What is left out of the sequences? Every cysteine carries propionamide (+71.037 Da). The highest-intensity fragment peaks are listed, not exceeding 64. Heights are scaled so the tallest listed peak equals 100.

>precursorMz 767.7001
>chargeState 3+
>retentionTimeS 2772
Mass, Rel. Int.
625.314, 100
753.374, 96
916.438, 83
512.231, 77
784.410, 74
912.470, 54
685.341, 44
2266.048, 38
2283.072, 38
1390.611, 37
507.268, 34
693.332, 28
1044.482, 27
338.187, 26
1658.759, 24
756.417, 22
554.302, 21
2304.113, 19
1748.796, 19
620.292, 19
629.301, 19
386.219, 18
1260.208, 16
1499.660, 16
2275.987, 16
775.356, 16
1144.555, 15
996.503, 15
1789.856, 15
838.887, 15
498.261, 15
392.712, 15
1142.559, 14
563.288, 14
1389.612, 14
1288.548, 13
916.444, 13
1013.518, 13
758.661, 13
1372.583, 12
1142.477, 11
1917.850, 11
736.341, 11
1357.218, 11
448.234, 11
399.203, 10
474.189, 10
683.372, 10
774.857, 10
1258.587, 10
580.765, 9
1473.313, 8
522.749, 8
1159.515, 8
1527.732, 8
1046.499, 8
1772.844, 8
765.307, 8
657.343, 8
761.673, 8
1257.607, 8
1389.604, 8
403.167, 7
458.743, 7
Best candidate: TQRPAMVQTEDQYQLCYR (prob. 0.99)
Matched intensity: 73%
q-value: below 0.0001
Source protein: Receptor-type tyrosine-protein phosphatase F (PTPRF, P10586)
Fragment annotation: 338.187 is y_2+; 386.219 is b_3+; 392.712 is b_7++; 399.203 is internal PAMV; 448.234 is b_8-NH3++; 498.261 is b_9-H2O++; 507.268 is b_9++; 512.231 is y_3+; 522.749 is y_7++; 554.302 is b_5+; 620.292 is b_11-H2O++; 625.314 is y_4+; 629.301 is b_11++; 685.341 is b_6+; 693.332 is b_12++; 736.341 is y_5-NH3+; 753.374 is y_5+; 756.417 is a_7+; 774.857 is b_13++; 775.356 is b_13++ isotope; 784.410 is b_7+; 838.887 is b_14++; 912.470 is b_8+; 916.438 is y_6+; 996.503 is b_9-NH3+; 1013.518 is b_9+; 1044.482 is y_7+; 1142.477 is y_8-NH3+; 1142.559 is b_10+; 1159.515 is y_8+; 1257.607 is b_11+; 1288.548 is y_9+; 1372.583 is y_10-NH3+; 1389.612 is y_10+; 1499.660 is y_11-H2O+; 1658.759 is b_14-H2O+; 1772.844 is b_15-NH3+; 1789.856 is b_15+

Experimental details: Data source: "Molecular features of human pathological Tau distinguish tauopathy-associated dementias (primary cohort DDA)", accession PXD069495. Sample organism: Homo sapiens. Sample conditions: material: cerebral cortex; clinical group: chronic traumatic encephalopathy; extract: sarkosyl-insoluble fraction. Cleaved with trypsin. Source instrument: timsTOF Pro.